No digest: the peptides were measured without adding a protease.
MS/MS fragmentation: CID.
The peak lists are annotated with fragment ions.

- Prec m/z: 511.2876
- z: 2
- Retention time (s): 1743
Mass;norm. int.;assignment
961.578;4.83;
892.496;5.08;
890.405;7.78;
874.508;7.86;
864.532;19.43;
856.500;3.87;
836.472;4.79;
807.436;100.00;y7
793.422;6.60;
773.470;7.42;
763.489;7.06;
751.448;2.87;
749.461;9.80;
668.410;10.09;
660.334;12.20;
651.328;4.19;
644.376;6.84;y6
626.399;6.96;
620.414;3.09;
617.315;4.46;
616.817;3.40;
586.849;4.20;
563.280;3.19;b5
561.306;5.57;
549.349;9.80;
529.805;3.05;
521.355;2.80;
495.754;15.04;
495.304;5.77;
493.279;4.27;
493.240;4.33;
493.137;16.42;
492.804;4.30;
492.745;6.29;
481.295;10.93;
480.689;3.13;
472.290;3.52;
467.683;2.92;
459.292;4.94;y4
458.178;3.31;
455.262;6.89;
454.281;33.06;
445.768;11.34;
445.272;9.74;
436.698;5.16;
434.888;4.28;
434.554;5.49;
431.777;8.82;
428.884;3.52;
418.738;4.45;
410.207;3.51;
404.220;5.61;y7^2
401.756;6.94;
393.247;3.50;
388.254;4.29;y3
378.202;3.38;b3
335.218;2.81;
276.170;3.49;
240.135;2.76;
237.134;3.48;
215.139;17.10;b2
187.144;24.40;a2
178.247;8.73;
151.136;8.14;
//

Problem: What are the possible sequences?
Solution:
#1 TIYNAAIQK - near certain, 99%
Likely co-fragmented peptide: RPVPVPRSL (2+, m/z 510.82): y4 472.290, b5 549.349, y6 668.410, y8 864.532